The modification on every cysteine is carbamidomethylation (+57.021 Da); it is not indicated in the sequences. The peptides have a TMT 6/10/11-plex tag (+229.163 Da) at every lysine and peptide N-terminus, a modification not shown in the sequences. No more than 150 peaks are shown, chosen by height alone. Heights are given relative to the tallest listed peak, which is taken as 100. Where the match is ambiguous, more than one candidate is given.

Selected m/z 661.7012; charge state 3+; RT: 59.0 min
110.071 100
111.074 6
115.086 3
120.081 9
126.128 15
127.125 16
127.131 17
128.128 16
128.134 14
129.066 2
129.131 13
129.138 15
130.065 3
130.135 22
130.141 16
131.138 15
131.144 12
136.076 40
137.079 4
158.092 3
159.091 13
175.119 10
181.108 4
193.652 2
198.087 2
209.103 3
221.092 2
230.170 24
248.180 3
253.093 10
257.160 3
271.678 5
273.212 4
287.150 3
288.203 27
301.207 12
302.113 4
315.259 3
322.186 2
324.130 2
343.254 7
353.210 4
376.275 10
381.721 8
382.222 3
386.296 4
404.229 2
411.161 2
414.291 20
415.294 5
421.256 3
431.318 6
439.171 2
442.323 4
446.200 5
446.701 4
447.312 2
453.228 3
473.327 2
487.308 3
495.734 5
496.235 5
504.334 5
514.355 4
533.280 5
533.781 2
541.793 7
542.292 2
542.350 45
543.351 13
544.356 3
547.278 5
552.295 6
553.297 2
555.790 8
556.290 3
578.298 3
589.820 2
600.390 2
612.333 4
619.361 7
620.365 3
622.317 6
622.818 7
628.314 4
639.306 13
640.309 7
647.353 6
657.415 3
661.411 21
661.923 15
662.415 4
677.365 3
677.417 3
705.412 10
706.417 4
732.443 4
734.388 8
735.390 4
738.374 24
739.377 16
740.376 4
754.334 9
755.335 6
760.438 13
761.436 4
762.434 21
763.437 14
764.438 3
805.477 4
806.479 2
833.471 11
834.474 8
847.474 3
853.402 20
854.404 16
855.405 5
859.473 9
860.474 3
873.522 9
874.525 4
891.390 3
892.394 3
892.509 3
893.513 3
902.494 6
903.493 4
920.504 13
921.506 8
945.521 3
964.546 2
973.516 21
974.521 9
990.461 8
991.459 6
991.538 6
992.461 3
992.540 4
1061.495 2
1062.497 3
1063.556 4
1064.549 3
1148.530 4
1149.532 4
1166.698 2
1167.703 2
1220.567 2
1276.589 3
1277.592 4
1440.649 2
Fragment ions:
110.071 → imm(H)
111.074 → imm(H) isotope
126.128 → reporter ion
127.125 → reporter ion
127.131 → reporter ion
128.128 → reporter ion
128.134 → reporter ion
129.131 → reporter ion
129.138 → reporter ion
130.135 → reporter ion
130.141 → reporter ion
131.138 → reporter ion
131.144 → reporter ion
158.092 → y1-17
175.119 → y1
230.170 → intact tag
288.203 → y2
315.259 → a1
343.254 → b1
442.323 → b2
547.278 → b9-17(2+)
555.790 → b9(2+)
556.290 → b9(2+) isotope
600.390 → b4
612.333 → b10(2+)
647.353 → y5
657.415 → b5
760.438 → y6
761.436 → y6 isotope
859.473 → b7
860.474 → b7 isotope
873.522 → y7
874.525 → y7 isotope
945.521 → a8
973.516 → b8
974.521 → b8 isotope
What it could be:
- IVTGGSDNHLILMDLR (almost certain)
Elemental formula: C83[13C]4H148N23[15N]O26S | Mass error: -0.2 ppm | Explained intensity: 39% | Protein match: Serine hydroxymethyltransferase, cytosolic (Shmt1, P50431) | Species: Mus musculus | Observed mass: 1982.082 Da | Residues the ladder does not order: T3-G4, S6-D7, L12-D14
Further peaks fit a co-eluting peptide: AIQYGASAHDWMFRV/3 at m/z 661.00, with b2 414.291, y3 421.256, b3 542.350, y4 552.295, b4 705.412, y5 738.374, b5 762.434, b6 833.471, y6 853.402, b7 920.504, y7 990.461, b8 991.538, y8 1061.495, y9 1148.530, y11 1276.589

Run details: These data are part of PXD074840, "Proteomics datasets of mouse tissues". organism=Mus musculus. The sample: strain: C57BL/6N; sex: male and female mixed in TMT set. Cleaved with trypsin. Recorded with HCD fragmentation (instrument: Orbitrap Exploris 240).